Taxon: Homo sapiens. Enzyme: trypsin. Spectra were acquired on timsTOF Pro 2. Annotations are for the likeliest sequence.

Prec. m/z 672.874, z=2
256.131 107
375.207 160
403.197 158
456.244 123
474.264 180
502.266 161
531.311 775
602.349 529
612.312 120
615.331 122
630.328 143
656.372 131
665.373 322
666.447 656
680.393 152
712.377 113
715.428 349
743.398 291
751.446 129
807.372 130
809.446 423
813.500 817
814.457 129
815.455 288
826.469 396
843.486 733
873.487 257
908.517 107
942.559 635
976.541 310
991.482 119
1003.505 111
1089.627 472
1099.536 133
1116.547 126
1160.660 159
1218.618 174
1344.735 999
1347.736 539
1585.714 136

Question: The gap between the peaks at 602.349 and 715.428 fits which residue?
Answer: The interval measures 113.079 and matches leucine or isoleucine (L/I), residue mass 113.084.

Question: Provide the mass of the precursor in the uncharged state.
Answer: 1343.733 Da. Working: subtract the proton mass 1.00728 from the m/z, then multiply by 2.

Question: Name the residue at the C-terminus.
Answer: Lysine, i.e. K.

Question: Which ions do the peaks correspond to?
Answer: 531.311 = y5, 602.349 = y6 +A, 715.428 = y7 +L, 843.486 = y8 +Q, 942.559 = y9 +V, 1089.627 = y10 +F, 1160.660 = y11 +A, 256.131 = b3 +SPA, 403.197 = b4 +F, 502.266 = b5 +V, 630.328 = b6 +Q, 743.398 = b7 +L, 814.457 = b8 +A, 826.469 = y8-NH3, 612.312 = b6-H2O, 656.372 = internal PAFVQL

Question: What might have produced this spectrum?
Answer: SPAFVQLAPLSSK
Certainty: 0.99

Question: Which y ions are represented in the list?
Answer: y5, y6, y7, y8, y9, y10 and y11.

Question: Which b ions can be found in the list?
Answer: b3, b4, b5, b6, b7 and b8.

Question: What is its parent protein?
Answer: Host cell factor 1 (HCFC1, P51610), residues 1205 to 1217.

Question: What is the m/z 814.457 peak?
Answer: The ion at m/z 814.457 is b8, corresponding to the first 8 residues (SPAFVQLA), charge 1+.